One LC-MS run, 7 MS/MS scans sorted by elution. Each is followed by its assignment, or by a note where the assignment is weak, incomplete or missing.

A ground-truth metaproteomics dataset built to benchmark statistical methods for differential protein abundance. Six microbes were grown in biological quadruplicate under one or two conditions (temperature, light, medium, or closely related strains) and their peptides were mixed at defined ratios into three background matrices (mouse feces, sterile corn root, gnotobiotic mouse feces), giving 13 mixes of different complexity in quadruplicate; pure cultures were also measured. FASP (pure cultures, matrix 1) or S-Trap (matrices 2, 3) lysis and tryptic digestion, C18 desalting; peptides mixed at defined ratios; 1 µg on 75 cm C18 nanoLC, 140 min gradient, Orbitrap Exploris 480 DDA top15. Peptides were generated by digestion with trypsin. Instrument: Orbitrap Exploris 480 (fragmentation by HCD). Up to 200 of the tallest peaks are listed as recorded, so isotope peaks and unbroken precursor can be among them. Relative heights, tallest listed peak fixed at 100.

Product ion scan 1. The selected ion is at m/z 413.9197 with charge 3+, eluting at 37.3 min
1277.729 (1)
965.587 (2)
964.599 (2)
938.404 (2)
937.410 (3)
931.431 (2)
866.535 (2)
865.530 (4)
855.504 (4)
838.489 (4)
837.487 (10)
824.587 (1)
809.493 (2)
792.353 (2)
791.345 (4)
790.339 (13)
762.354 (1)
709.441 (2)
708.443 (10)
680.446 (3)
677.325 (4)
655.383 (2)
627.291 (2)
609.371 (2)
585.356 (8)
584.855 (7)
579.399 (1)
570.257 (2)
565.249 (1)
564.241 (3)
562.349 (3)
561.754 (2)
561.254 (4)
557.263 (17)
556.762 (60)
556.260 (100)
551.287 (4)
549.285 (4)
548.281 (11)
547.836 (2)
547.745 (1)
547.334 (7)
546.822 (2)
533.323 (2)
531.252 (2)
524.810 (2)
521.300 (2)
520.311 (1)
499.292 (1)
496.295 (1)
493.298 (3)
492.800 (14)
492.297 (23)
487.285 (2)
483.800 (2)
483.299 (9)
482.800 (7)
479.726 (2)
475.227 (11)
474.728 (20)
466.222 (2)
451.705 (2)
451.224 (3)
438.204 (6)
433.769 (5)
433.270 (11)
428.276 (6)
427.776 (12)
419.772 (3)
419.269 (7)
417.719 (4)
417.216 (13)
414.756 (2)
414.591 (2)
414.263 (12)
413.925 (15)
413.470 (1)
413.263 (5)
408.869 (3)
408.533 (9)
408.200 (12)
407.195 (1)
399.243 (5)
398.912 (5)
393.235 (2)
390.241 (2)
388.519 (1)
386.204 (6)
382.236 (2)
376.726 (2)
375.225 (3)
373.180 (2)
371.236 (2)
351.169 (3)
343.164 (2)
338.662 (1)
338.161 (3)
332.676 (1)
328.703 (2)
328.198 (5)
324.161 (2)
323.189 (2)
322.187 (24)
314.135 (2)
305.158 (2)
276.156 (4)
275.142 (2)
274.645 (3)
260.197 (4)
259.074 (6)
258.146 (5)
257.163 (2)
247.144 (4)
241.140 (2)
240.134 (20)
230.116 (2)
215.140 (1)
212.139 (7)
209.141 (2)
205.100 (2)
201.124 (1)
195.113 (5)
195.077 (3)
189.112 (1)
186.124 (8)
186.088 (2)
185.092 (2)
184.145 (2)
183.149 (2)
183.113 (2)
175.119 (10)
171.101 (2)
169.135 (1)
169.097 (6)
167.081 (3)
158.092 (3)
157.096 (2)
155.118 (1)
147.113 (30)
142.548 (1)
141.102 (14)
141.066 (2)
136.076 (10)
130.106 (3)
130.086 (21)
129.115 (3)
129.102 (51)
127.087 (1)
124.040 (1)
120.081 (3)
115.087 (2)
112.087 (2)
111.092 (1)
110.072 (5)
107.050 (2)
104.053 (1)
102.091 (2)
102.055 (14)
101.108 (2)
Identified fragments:
147.11 → y1
276.16 → y2
375.23 → y3
585.36 → y5
371.24 → y6^2+
427.78 → y7^2+
492.30 → y8^2+
584.86 → y9^2+
390.24 → y9^3+
257.16 → b2
386.20 → b3
499.29 → b4
655.38 → b5
328.20 → b5^2+
376.73 → b6^2+
865.53 → b7
433.27 → b7^2+
964.60 → b8
482.80 → b8^2+
129.10 → y1-18
130.09 → y1-17
258.15 → y2-18
419.27 → y7-17^2+
965.59 → y8-18
483.30 → y8-18^2+
240.13 → b2-17
120.08 → b2-18^2+
185.09 → b3-17^2+
101.11 → immonium K
102.06 → immonium E
112.09 → immonium R-17
129.12 → immonium R
130.11 → y1-18 isotope
241.14 → b2-17 isotope
328.70 → b5^2+ isotope
419.77 → y7-17^2+ isotope
428.28 → y7^2+ isotope
433.77 → b7^2+ isotope
483.80 → y8-18^2+ isotope
492.80 → y8^2+ isotope
493.30 → y8^2+ 2nd isotope
866.54 → b7 isotope
Plausible peptides:
  AK[+57.0215]EIRPIVEK: 90%

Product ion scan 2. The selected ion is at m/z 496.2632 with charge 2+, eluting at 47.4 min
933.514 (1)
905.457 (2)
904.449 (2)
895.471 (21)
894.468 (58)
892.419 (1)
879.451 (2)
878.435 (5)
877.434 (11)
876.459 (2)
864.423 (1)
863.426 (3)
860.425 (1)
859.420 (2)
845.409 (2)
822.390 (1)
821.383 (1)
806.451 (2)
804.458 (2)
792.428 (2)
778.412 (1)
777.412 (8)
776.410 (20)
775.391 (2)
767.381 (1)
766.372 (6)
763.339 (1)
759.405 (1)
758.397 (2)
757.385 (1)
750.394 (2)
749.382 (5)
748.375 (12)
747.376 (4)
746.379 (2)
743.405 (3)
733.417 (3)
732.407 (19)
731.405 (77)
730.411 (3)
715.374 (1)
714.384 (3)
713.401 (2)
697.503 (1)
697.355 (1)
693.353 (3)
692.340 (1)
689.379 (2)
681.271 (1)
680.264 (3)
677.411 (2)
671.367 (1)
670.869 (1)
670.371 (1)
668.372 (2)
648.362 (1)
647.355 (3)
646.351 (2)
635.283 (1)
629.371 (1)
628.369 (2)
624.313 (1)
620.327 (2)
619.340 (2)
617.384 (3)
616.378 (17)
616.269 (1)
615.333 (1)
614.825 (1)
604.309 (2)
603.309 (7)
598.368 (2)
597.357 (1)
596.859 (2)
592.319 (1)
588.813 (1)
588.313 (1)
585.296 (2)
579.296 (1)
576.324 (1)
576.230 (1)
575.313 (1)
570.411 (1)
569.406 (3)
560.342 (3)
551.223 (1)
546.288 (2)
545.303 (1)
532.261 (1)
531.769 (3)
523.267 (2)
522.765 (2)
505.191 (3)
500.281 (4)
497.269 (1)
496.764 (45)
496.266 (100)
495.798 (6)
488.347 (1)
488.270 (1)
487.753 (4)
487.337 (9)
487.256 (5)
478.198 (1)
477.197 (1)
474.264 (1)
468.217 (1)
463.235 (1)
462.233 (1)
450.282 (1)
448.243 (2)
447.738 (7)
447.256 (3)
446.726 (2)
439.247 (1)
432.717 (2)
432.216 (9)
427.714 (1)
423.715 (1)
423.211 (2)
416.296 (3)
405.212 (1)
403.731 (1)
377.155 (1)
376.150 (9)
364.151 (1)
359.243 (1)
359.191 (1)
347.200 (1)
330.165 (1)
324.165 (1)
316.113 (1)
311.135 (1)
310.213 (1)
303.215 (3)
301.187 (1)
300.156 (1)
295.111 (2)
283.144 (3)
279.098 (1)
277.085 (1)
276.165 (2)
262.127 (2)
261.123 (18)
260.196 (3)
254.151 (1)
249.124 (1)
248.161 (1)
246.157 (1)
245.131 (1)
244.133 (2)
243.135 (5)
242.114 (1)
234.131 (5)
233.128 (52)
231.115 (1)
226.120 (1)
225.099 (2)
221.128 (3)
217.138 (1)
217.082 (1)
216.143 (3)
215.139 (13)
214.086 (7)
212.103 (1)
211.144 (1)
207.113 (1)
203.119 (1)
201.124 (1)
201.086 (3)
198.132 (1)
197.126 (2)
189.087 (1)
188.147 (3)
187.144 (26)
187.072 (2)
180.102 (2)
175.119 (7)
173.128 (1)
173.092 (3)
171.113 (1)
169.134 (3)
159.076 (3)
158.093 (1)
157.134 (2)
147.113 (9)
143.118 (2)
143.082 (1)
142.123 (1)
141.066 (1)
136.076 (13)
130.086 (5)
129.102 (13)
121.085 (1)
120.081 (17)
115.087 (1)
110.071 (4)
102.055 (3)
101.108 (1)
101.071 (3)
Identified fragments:
147.11 → y1
303.22 → y2
416.30 → y3
487.34 → y4
616.38 → y5
731.41 → y6
894.47 → y7
447.74 → y7^2+
261.12 → b2
376.15 → b3
505.19 → b4
576.23 → b5
845.41 → b7
423.21 → b7^2+
129.10 → y1-18
130.09 → y1-17
598.37 → y5-18
713.40 → y6-18
714.38 → y6-17
876.46 → y7-18
877.43 → y7-17
233.13 → a2
477.20 → a4
487.26 → prec-18^2+
496.27 → prec^2+
173.09 → internal EA-28
201.09 → internal EA
279.10 → internal YD
316.11 → internal DEA
101.11 → immonium K
102.06 → immonium E
136.08 → immonium Y
234.13 → a2 isotope
262.13 → b2 isotope
377.16 → b3 isotope
423.72 → b7^2+ isotope
448.24 → y7^2+ isotope
487.75 → prec-18^2+ isotope
496.76 → prec^2+ isotope
497.27 → prec^2+ 2nd isotope
617.38 → y5 isotope
732.41 → y6 isotope
733.42 → y6 2nd isotope
878.44 → y7-17 isotope
895.47 → y7 isotope
Plausible peptides:
  PYDEAIRK: 99%

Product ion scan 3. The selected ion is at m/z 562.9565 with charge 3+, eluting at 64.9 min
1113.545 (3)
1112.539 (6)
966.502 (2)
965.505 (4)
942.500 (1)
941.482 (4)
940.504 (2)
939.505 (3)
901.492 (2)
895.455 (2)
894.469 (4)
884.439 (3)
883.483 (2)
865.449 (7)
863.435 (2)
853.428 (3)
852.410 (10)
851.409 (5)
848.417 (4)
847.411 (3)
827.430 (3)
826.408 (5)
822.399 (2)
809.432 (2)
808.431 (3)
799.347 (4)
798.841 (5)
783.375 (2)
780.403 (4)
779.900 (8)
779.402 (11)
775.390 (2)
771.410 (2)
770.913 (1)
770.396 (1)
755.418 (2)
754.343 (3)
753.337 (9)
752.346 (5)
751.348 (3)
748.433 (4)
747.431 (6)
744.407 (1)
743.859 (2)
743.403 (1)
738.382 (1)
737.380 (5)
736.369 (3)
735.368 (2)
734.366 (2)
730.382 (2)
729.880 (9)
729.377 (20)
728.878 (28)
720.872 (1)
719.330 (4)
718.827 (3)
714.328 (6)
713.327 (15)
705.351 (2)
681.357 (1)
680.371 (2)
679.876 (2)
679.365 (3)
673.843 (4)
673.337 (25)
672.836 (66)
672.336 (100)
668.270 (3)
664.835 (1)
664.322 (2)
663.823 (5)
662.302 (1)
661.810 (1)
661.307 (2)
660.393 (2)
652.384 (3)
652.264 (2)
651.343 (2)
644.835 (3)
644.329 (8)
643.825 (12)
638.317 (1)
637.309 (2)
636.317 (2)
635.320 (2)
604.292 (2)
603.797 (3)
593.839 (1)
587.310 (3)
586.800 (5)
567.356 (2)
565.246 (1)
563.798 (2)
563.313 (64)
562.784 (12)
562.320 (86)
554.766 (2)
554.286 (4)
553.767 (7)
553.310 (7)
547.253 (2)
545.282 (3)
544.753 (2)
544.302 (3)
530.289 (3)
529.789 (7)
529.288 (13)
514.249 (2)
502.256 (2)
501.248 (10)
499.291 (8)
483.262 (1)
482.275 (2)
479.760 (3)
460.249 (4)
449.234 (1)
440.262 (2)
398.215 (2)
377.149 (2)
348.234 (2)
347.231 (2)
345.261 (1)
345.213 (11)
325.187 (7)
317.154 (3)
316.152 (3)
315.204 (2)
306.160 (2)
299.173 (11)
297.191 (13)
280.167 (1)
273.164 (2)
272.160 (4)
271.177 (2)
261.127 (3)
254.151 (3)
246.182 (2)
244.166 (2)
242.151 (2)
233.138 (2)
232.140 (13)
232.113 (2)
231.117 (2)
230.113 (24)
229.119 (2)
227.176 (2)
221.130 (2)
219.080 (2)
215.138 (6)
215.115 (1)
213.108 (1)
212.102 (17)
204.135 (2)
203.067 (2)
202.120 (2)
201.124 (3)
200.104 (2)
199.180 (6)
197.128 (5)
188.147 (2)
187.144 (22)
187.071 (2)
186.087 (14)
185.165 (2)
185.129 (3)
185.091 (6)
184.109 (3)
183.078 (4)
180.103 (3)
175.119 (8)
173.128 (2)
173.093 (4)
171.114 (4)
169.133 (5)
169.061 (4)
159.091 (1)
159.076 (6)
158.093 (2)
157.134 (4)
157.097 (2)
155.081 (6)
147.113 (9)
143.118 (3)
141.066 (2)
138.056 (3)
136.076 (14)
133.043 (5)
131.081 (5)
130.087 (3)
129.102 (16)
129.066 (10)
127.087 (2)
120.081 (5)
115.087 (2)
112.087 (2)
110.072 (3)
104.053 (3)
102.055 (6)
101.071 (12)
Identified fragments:
175.12 → y1
232.14 → y2
460.25 → y4
479.76 → y8^2+
529.29 → y9^2+
586.80 → y10^2+
643.83 → y11^2+
672.34 → y12^2+
728.88 → y13^2+
779.40 → y14^2+
129.07 → b2
230.11 → b3
158.09 → y1-17
215.12 → y2-17
827.43 → y7-17
941.48 → y8-17
663.82 → y12-17^2+
770.40 → y14-18^2+
212.10 → b3-18
325.19 → b4-18
101.07 → a2
202.12 → a3
143.12 → internal LG-28
155.08 → internal AT-18
159.08 → internal EG-28
169.06 → internal EG-18
171.11 → internal LG
173.09 → internal AT
187.07 → internal EG
187.14 → internal TL-28
197.13 → internal TL-18
201.12 → internal VE-28
215.14 → internal TL
229.12 → internal VE
254.15 → internal TLG-18
272.16 → internal TLG
102.06 → immonium E
112.09 → immonium R-17
188.15 → internal TL-28 isotope
213.11 → b3-18 isotope
231.12 → b3 isotope
529.79 → y9^2+ isotope
530.29 → y9^2+ 2nd isotope
644.33 → y11^2+ isotope
644.84 → y11^2+ 2nd isotope
664.32 → y12-17^2+ isotope
672.84 → y12^2+ isotope
673.34 → y12^2+ 2nd isotope
673.84 → y12^2+ 3rd isotope
729.38 → y13^2+ isotope
729.88 → y13^2+ 2nd isotope
730.38 → y13^2+ 3rd isotope
779.90 → y14^2+ isotope
780.40 → y14^2+ 2nd isotope
Plausible peptides:
  GATLGNDVNLRDVEGR with an M+1 precursor: 99%

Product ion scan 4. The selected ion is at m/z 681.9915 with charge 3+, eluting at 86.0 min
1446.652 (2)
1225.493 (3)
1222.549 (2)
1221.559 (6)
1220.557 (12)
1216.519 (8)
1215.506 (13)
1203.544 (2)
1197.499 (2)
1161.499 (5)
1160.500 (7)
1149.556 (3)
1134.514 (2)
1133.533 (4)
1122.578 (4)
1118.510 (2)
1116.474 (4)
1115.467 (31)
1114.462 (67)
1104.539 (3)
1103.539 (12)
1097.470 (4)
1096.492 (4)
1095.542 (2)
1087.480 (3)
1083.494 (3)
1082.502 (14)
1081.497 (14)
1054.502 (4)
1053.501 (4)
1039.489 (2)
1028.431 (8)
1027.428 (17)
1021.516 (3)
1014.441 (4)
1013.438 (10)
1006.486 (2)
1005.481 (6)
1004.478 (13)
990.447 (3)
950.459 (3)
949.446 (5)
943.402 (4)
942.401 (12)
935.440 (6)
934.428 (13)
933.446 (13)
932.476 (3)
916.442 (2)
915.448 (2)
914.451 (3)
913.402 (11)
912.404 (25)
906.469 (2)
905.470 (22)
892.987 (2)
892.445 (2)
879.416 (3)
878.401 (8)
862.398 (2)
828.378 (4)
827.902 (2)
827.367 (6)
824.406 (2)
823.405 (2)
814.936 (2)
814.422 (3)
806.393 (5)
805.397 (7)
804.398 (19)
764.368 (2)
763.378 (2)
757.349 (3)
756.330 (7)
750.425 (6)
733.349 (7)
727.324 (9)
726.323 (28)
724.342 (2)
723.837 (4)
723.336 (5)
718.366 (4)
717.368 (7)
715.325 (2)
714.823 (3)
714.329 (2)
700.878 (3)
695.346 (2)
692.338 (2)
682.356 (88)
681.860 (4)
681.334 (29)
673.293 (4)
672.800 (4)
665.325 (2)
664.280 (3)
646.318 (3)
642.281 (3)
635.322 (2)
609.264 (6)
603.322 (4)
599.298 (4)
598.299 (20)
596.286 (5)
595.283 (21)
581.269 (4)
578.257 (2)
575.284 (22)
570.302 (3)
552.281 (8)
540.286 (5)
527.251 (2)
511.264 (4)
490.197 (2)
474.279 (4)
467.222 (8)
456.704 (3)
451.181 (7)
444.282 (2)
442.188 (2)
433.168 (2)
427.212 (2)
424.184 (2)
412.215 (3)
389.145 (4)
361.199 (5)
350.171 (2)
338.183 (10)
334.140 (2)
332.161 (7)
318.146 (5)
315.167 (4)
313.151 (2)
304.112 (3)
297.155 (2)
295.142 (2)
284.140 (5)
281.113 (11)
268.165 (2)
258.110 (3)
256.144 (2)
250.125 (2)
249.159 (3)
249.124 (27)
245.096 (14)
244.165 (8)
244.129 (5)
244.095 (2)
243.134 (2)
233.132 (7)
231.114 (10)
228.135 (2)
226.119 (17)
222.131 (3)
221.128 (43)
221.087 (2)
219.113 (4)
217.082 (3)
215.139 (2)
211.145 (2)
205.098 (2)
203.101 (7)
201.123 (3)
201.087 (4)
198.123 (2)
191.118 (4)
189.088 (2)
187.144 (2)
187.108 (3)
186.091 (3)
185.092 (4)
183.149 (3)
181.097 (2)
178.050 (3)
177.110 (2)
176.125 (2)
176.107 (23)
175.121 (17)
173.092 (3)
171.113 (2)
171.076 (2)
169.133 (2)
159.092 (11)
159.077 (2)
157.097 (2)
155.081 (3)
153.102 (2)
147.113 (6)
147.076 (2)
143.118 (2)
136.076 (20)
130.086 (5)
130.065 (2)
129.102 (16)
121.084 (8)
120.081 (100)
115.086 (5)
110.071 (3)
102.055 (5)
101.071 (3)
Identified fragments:
175.12 → y1
361.20 → y2
474.28 → y3
603.32 → y4
717.37 → y5
804.40 → y6
933.45 → y7
467.22 → y7^2+
1004.48 → y8
1133.53 → y9
1220.56 → y10
723.34 → y12^2+
244.13 → b2
315.17 → b3
412.22 → b4
598.30 → b5
695.35 → b6
823.41 → b7
1039.49 → b9
1203.54 → y10-17
714.33 → y12-18^2+
714.82 → y12-17^2+
226.12 → b2-18
297.16 → b3-18
581.27 → b5-17
892.45 → b8-18
570.30 → a5
101.07 → immonium Q
102.06 → immonium E
159.09 → immonium W
176.13 → y1 isotope
599.30 → b5 isotope
715.33 → y12-17^2+ isotope
718.37 → y5 isotope
723.84 → y12^2+ isotope
724.34 → y12^2+ 2nd isotope
805.40 → y6 isotope
824.41 → b7 isotope
1005.48 → y8 isotope
1006.49 → y8 2nd isotope
1221.56 → y10 isotope
Plausible peptides:
  DKAPWPQSEAESNELWR with an M+1 precursor: 99%

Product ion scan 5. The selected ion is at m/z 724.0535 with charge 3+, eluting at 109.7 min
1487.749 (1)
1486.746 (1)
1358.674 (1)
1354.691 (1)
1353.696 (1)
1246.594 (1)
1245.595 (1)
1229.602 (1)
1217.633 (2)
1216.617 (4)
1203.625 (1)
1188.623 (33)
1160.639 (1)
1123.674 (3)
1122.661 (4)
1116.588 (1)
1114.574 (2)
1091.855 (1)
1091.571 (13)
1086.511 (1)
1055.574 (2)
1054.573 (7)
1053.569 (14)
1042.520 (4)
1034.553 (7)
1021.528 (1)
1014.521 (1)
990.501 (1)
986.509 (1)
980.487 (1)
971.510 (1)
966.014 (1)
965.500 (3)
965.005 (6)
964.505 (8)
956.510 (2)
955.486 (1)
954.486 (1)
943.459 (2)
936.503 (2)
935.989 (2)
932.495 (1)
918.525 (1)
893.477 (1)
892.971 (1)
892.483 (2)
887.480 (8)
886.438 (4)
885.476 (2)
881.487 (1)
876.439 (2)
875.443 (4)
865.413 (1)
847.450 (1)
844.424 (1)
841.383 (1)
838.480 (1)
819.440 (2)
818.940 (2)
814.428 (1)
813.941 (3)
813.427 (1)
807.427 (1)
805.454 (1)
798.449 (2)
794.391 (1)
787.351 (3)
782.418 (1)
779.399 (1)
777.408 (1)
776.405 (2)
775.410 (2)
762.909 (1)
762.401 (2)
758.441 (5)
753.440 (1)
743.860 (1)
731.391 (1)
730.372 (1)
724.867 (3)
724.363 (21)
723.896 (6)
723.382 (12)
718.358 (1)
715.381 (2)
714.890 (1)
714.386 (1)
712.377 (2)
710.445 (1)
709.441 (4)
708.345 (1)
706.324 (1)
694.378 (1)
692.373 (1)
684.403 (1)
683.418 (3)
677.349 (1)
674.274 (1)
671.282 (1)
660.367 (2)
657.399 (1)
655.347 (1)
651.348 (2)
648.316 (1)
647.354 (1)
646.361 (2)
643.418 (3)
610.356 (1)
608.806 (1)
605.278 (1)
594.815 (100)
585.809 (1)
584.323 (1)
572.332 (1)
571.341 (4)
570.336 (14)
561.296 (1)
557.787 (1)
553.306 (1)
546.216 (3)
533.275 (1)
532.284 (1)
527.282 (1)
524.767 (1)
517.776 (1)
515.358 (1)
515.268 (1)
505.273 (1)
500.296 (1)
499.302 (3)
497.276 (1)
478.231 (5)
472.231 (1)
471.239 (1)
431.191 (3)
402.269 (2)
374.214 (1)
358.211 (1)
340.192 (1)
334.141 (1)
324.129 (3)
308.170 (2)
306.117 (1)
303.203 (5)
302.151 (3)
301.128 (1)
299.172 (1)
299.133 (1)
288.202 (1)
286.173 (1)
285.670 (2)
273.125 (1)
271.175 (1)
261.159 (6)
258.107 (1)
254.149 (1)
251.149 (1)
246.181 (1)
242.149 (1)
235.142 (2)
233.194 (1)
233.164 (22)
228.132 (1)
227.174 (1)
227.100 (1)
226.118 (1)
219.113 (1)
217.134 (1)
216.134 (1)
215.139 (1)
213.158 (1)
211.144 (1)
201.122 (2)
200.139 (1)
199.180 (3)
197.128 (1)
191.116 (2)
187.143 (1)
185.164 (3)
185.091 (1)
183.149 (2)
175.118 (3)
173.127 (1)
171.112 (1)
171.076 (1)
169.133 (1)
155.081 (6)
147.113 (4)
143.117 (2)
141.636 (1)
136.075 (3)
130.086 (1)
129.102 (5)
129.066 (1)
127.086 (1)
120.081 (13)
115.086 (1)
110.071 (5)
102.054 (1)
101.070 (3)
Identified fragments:
175.12 → y1
374.21 → y3
570.34 → y5
285.67 → y5^2+
683.42 → y6
798.45 → y7
885.48 → y8
956.51 → y9
1053.57 → y10
527.28 → y10^2+
1216.62 → y11
1353.70 → y12
677.35 → y12^2+
762.40 → y14^2+
818.94 → y15^2+
892.48 → y16^2+
935.99 → y17^2+
964.51 → y18^2+
129.07 → b2
242.15 → b3
299.17 → b4
533.28 → b6
646.36 → b7
1116.59 → b11
1486.75 → b15
743.86 → b15^2+
553.31 → y5-17
515.27 → b6-18
101.07 → a2
271.18 → a4
505.27 → a6
228.13 → internal GIG
308.17 → internal GLH
110.07 → immonium H
120.08 → immonium F
136.08 → immonium Y
286.17 → y5^2+ isotope
571.34 → y5 isotope
762.91 → y14^2+ isotope
819.44 → y15^2+ isotope
965.01 → y18^2+ isotope
965.50 → y18^2+ 2nd isotope
1054.57 → y10 isotope
1055.57 → y10 2nd isotope
1354.69 → y12 isotope
1487.75 → b15 isotope
Plausible peptides:
  AGIGSFLGLHYPASDIPVQAR with an M+1 precursor: 99%

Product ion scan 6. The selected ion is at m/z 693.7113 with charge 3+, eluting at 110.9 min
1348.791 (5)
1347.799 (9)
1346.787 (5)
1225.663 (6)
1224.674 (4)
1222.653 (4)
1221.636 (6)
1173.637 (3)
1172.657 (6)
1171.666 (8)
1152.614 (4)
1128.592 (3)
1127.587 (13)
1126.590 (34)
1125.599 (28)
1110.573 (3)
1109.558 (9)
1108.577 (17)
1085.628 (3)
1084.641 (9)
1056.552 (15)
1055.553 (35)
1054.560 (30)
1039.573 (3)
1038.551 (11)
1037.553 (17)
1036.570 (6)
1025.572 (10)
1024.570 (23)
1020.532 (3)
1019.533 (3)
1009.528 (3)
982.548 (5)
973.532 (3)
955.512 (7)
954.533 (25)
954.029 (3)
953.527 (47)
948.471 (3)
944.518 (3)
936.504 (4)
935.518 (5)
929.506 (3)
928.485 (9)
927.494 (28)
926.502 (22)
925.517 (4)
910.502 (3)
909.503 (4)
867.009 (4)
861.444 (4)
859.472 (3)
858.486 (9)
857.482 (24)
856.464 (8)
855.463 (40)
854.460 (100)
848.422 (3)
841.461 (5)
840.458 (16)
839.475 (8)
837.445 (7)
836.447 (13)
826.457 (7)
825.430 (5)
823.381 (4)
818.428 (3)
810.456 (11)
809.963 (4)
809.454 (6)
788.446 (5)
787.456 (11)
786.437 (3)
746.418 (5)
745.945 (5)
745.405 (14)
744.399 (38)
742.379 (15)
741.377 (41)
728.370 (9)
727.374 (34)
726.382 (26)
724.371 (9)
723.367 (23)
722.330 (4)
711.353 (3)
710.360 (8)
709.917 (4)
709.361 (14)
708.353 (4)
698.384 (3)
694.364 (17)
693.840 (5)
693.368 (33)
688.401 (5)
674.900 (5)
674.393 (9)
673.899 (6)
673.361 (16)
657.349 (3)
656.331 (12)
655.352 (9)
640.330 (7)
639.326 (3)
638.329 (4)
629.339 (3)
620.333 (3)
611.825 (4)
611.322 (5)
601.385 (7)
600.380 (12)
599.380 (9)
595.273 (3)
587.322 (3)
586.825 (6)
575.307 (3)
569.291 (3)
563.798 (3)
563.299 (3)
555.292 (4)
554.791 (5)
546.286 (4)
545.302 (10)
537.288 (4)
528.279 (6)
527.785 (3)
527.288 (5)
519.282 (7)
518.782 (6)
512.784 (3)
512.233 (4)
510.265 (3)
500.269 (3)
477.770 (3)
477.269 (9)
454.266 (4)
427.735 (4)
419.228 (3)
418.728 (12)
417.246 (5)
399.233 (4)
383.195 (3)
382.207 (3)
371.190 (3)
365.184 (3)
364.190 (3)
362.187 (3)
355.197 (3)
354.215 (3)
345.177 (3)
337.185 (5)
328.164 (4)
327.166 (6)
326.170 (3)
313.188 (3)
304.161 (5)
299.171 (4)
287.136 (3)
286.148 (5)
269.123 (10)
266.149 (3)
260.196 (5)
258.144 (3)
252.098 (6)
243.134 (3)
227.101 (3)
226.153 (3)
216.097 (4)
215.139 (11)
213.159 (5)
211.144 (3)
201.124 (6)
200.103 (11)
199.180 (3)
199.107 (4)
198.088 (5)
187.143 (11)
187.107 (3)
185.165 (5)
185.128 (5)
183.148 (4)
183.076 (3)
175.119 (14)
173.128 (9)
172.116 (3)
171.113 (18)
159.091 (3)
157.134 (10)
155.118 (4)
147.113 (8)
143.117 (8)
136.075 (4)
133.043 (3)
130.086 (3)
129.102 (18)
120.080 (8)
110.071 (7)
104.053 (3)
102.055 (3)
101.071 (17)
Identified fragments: no assignments
Plausible peptides: unassigned

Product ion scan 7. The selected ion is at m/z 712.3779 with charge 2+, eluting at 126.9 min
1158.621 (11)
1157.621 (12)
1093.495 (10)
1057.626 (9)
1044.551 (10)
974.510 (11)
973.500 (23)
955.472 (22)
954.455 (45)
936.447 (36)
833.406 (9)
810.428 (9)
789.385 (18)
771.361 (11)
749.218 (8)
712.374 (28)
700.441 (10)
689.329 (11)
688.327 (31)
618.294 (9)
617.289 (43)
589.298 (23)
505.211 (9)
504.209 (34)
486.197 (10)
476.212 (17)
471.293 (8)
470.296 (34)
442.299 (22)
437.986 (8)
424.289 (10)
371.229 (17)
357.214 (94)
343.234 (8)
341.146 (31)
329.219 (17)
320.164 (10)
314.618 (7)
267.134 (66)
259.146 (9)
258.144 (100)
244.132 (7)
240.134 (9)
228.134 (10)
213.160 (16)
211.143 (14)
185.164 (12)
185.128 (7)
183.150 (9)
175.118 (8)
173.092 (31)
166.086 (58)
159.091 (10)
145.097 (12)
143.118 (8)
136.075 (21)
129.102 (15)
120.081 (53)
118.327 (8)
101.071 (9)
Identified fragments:
166.09 → y1
267.13 → y2
954.46 → y9
258.14 → b3
357.21 → b4
470.30 → b5
810.43 → b9
973.50 → b10
1157.62 → b12
320.16 → y3-18
936.45 → y9-18
240.13 → b3-18
329.22 → a4
442.30 → a5
712.37 → prec^2+
145.10 → internal AT-28
173.09 → internal AT
183.15 → internal LP-28
185.13 → internal IA
185.16 → internal IV-28
211.14 → internal LP
213.16 → internal IV
341.15 → internal PGGE
504.21 → internal PGGEY
617.29 → internal PGGEYI
120.08 → immonium F
136.08 → immonium Y
259.15 → b3 isotope
505.21 → internal PGGEY isotope
618.29 → internal PGGEYI isotope
974.51 → b10 isotope
1158.62 → b12 isotope
Plausible peptides:
  SGIVLPGGEYIATF: 99%